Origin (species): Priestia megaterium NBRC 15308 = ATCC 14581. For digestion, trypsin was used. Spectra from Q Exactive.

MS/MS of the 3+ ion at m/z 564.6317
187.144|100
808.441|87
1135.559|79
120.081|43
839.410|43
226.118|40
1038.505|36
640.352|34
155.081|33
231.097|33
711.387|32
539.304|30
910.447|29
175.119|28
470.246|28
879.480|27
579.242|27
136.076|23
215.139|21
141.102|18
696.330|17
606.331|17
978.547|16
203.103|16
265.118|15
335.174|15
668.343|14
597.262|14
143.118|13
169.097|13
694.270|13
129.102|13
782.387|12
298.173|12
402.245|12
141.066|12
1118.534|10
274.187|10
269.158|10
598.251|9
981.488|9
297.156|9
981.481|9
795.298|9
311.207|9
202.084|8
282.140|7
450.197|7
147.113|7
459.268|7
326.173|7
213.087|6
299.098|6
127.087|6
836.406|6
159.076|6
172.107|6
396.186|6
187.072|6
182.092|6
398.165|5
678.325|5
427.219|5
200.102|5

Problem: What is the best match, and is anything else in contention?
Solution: QAVDNSVVAPAGIGHTR
Estimated probability: 0.99

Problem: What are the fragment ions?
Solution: 175.119: y1, 470.246: y4, 640.352: y6, 711.387: y7, 808.441: y8, 879.480: y9, 978.547: y10, 200.102: b2, 182.092: b2-H2O, 396.186: b4-H2O, 597.262: b6-H2O, 598.251: b6-NH3, 696.330: b7-H2O, 172.107: a2, 226.118: internal PAG, 297.156: internal APAG

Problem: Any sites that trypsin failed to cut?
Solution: Missed sites: 0.

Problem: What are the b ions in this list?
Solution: b2.

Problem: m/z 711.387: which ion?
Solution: m/z 711.387 is y7: the last 7 residues (AGIGHTR), charge 1+.

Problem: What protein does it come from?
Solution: Glutamine--fructose-6-phosphate aminotransferase [isomerizing] (glmS, A0A0B6ABH9), residues 56 to 72.